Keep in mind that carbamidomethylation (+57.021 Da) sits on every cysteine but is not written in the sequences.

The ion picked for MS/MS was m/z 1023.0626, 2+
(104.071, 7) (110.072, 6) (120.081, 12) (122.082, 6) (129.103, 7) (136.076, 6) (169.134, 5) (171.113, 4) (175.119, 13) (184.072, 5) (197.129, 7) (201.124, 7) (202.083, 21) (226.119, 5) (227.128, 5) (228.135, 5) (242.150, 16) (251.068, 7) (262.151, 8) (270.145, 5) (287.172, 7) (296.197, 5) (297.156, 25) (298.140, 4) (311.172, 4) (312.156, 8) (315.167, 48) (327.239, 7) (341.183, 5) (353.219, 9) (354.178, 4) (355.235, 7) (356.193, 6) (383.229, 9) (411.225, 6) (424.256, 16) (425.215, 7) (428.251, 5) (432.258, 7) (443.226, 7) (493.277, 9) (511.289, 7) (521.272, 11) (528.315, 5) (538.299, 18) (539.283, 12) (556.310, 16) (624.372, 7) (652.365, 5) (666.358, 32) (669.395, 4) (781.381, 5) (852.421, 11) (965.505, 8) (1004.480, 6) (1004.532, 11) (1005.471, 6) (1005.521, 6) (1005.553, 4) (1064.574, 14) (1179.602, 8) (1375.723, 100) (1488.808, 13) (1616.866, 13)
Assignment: NSILGALPVDVIAN[+0.9840]AYGISR via the M+1 peak (fairly confident, 90%)
Modified residues: deamidation on N14 | Chemical formula: C91H150N24O29 | Explained intensity: 69% | Bonds covered: 14 of 19 | Observed mass: 2044.111 Da (M+1 peak)
Annotated peaks:
136.08	imm(Y)
169.13	PV-CO internal
171.11	LG internal
175.12	y1
184.07	b2-H2O
197.13	PV internal
201.12	SI internal
202.08	b2
242.15	LGA internal
262.15	y2
287.17	a3
297.16	b3-H2O
298.14	b3-NH3
312.16	PVD internal
315.17	b3
355.24	ILGA internal
411.23	b4-NH3
428.25	b4
432.26	y4
528.32	a6
538.30	b6-H2O
539.28	b6-NH3
556.31	b6
652.37	b7-NH3
666.36	y6
669.40	b7
781.38	y7
852.42	y8
965.51	y9
1064.57	y10
1179.60	y11
1375.72	y13
1488.81	y14
1616.87	y16

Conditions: Palaeoproteomic analysis of the ground layer of canvas paintings from the Danish Golden Age, to identify the protein-based materials used. Samples from ten paintings were digested and measured by LC-MS/MS alongside laboratory blanks, and the data were also processed with a metabolomics workflow. Digested with trypsin. The peptide ions were fragmented by HCD; the mass spectrometer was Q Exactive HF.